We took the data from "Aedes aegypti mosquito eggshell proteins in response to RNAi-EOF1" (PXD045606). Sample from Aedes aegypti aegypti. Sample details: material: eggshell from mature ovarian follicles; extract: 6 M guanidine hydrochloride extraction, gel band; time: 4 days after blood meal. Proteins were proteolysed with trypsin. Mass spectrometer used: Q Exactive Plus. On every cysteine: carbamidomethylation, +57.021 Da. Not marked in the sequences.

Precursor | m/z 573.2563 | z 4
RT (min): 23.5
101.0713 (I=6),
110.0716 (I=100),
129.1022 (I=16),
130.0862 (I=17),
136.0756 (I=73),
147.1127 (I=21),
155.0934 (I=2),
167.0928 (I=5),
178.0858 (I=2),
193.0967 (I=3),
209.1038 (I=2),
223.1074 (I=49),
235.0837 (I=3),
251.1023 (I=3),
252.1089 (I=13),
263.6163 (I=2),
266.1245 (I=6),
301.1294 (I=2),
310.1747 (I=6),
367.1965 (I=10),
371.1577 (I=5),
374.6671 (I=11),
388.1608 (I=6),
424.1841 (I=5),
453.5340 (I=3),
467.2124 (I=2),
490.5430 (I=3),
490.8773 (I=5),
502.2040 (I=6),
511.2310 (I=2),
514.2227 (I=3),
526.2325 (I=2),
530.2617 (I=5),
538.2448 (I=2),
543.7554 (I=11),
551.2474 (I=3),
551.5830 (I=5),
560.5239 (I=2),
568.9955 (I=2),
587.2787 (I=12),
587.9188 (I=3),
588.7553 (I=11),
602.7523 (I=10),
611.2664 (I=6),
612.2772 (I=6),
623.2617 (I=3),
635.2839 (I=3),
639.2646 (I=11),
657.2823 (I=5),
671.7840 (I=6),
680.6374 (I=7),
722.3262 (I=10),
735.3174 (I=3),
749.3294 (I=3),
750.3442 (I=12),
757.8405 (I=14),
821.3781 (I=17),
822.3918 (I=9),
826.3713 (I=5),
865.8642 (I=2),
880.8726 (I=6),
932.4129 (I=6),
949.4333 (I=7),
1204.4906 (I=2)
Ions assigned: y1 +K at 147.1127, y2 +Y at 310.1747, y3 +G at 367.1965, y4 +Y at 530.2617, y5 +G at 587.2787, y6 +Y at 750.3442, y7 +A at 821.3781, y8 +Q at 949.4333, y9++ +H at 543.7554, y10++ +H at 612.2772, y12++ +YG at 722.3262, y13++ +A at 757.8405, y14++ +H at 826.3713, y14+++ at 551.2474, y17+++ +HNH at 680.6374, b2 +SY at 251.1023, b3 +H at 388.1608, b4 +N at 502.2040, b5 +H at 639.2646, b7++ +HA at 424.1841, b10 +YGH at 1204.4906, b10++ at 602.7523, b12++ +HQ at 735.3174, b12+++ at 490.5430, b13+++ +A at 514.2227, b15++ +YG at 880.8726, y1-H2O at 129.1022, y1-NH3 at 130.0862, y8-NH3 at 932.4129, y13-NH3++ at 749.3294, a2 at 223.1074, a5 at 611.2664, precursor-NH3++++ at 568.9955, HA internal at 209.1038, HN internal at 252.1089, HQ internal at 266.1245, YH internal at 301.1294, imm Q at 101.0713, imm H at 110.0716, imm Y at 136.0756, y14+++ iso1 at 551.5830
Shortlist:
1. SYHNHHAYGHHQAYGYGYK [99%]
Modified residues: none
Backbone bonds with an ion: 16 of 18
Source protein: Uncharacterized protein (110678128, A0A6I8U5S9)
Protein positions: 136-154
Species: Aedes aegypti
Precursor neutral mass: 2288.996 Da